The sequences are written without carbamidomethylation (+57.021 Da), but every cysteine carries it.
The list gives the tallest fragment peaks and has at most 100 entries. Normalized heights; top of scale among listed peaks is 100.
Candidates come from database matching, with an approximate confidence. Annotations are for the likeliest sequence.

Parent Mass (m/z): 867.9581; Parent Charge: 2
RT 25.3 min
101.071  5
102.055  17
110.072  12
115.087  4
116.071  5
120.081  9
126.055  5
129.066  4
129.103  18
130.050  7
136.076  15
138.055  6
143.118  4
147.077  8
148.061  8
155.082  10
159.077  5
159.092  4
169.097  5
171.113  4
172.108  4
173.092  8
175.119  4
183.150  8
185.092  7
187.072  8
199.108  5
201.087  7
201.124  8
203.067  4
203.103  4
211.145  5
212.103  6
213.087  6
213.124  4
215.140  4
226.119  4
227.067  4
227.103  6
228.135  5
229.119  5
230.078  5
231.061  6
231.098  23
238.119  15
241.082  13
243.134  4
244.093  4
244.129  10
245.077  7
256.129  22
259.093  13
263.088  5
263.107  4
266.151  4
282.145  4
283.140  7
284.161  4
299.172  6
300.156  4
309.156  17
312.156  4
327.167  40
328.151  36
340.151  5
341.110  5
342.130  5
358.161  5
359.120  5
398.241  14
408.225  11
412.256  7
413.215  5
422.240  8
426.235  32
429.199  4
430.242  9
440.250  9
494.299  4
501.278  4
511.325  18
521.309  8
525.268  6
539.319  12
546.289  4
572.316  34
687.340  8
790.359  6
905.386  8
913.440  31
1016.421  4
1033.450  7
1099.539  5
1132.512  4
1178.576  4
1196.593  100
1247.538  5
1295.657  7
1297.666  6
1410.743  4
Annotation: 175.12 is y1, 430.24 is y4, 501.28 is y5, 572.32 is y6, 687.34 is y7, 913.44 is y9, 1099.54 is y11, 1196.59 is y12, 1295.66 is y13, 211.15 is b2, 440.25 is b5, 539.32 is b6, 413.22 is y4-NH3, 1178.58 is y12-H2O, 422.24 is b5-H2O, 521.31 is b6-H2O, 183.15 is a2, 412.26 is a5, 511.33 is a6, 238.12 is int. PGT-H2O, 256.13 is int. PGT, 266.15 is int. VPS-H2O, 284.16 is int. VPS, 327.17 is int. PGTA, 342.13 is int. PED, 426.24 is int. PGTAV, 102.06 is Imm-E
Peptide: LPGTAVPSVPEDAAPASR [very strong]
Mass error: +3.9 ppm
Intensity explained: 45%
Bonds covered: 10 of 17
Protein match: Solute carrier family 12 member 2 (SLC12A2, P55011)
Protein's organism: Homo sapiens

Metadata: Source species: Homo sapiens. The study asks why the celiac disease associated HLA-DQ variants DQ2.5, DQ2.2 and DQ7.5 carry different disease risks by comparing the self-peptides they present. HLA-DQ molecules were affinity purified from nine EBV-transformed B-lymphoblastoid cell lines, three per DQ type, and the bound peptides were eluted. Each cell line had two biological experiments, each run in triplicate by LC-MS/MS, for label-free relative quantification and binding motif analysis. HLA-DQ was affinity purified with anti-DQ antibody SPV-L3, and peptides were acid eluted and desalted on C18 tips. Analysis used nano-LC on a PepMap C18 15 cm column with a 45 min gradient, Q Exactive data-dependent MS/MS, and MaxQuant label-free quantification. Experimental condition: strain: EBV-transformed B-lymphoblastoid cell line; material: cells; medium: RPMI with 10% fetal calf serum; extract: HLA-DQ bound peptides, anti-DQ affinity purification and acid elution; method: nano-LC C18, Q Exactive data-dependent acquisition, positive mode. Fragmentation technique: HCD.